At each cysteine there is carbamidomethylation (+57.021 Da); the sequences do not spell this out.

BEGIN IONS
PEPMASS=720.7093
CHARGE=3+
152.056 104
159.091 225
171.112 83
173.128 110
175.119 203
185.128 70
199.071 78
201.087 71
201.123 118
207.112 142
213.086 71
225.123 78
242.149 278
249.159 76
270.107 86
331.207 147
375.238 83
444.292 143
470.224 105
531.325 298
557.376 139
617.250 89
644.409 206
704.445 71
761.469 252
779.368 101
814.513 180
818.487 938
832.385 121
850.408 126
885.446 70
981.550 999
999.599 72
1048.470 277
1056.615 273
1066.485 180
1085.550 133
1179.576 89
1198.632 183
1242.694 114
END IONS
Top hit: SFKPDFGAESIYGGFLLGVR
Est. probability: 0.99
PTMs: none
Intensity explained: 59%
Backbone bonds with an ion: 11 of 19
Protein: Coatomer subunit beta' (Copb2, O55029)
Protein's organism: Mus musculus
Stretches of unproven order: S1-G7, E9-S10, G18-V19
Labelled peaks:
| m/z | ion |
|---|---|
| 175.12 | y1 |
| 331.21 | y3 |
| 444.29 | y4 |
| 557.38 | y5 |
| 704.45 | y6 |
| 761.47 | y7 |
| 818.49 | y8 |
| 981.55 | y9 |
| 779.37 | b7 |
| 850.41 | b8 |
| 1066.49 | b10 |
| 1179.58 | b11 |
| 1048.47 | b10-H2O |
| 207.11 | a2 |
| 171.11 | int(LG) |
| 173.13 | int(SI-CO) |
| 201.09 | int(AE) |
| 201.12 | int(SI) |
| 213.09 | int(PD) |

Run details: Taxonomy: Mus musculus. Sample details: strain: NOD; material: pancreatic islets. The sample was digested using trypsin. Source instrument: timsTOF. Charge deconvolution was applied to those fragments whose charge was readable.